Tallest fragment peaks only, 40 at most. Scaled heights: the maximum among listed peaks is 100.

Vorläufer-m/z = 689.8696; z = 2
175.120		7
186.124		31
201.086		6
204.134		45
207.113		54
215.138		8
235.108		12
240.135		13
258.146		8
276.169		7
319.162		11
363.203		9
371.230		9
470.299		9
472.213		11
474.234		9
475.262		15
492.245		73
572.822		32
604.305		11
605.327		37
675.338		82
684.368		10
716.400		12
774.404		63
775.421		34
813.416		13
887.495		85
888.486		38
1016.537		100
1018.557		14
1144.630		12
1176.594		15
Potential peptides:
1. SFKELVAERN[+0.9840]GK - 0.99
Modifications: deamidation on N10; Formula: C60H99N17O20; Error: -0.4 ppm; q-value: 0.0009; Order taken from the database: S1-F2, G11-K12
Peak assignments:
- 186.124: y2-H2O+
- 201.086: internal-AE
- 204.134: y2+
- 207.113: a2+
- 235.108: b2+
- 240.135: internal-KE-H2O
- 258.146: internal-KE
- 276.169: internal-FK
- 319.162: y3+
- 363.203: b3+
- 371.230: internal-KEL
- 470.299: internal-KELV
- 472.213: internal-AERN[+0.9840]
- 474.234: b4-H2O+
- 475.262: y4+
- 492.245: b4+
- 572.822: y10++
- 604.305: y5+
- 605.327: b5+
- 675.338: y6+
- 774.404: y7+
- 887.495: y8+
- 1016.537: y9+
- 1144.630: y10+

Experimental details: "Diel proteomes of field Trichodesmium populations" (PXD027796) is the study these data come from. Hand-picked colonies rinsed in filtered seawater, collected on 0.2 µm filters and flash frozen; SDS protein extraction, tube-gel trypsin digestion; 4 h C18 nanoLC gradient on a Q Exactive HF, MS1 m/z 380-1280, data-dependent acquisition. Experimental condition: organism: Trichodesmium; material: colonies of mixed morphology; setting: open ocean surface, subtropical Atlantic; extract: SDS protein extract, tryptic digest. The sample was digested using trypsin. Measurements were performed with Q Exactive HF as the instrument.